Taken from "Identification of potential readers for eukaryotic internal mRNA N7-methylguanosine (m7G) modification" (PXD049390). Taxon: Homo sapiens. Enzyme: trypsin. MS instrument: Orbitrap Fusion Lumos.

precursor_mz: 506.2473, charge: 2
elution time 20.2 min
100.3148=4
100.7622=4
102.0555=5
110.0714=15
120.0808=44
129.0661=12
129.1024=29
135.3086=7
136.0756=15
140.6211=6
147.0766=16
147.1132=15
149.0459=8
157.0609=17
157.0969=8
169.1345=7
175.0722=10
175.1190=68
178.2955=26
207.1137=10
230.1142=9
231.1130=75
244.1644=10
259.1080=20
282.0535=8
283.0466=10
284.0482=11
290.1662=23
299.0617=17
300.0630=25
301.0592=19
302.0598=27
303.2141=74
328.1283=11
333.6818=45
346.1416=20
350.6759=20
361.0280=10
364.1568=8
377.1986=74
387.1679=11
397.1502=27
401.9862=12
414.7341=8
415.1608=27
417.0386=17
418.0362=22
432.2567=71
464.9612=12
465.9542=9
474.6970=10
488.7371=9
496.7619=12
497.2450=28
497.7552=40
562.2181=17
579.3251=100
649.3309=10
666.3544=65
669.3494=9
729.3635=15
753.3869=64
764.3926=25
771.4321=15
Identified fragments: y4 579.3251, a2 231.1130, y6²⁺ 377.1986, y2 303.2141, y3 432.2567, y1 175.1190, y5 666.3544, y6 753.3869, y5²⁺ 333.6818, imm F 120.0808, precursor-H2O²⁺ 497.2450, b4-H2O 415.1608, y4²⁺ 290.1662, b2 259.1080, b3 346.1416, internal-SS-H2O 157.0609, internal-SS-CO 147.0766, b3-H2O 328.1283, internal-SS 175.0722, y5-NH3 649.3309, imm E 102.0555
Best match: [Gln->pyro-Glu]-QFSSFEKR
Est. probability: 0.99
Matched intensity: 59% | Bond coverage: 6 of 7 | Protein: Antiviral innate immune response receptor RIG-I (RIGI, O95786) | Species: Homo sapiens | Order not fixed by the main ion series: Q1-F2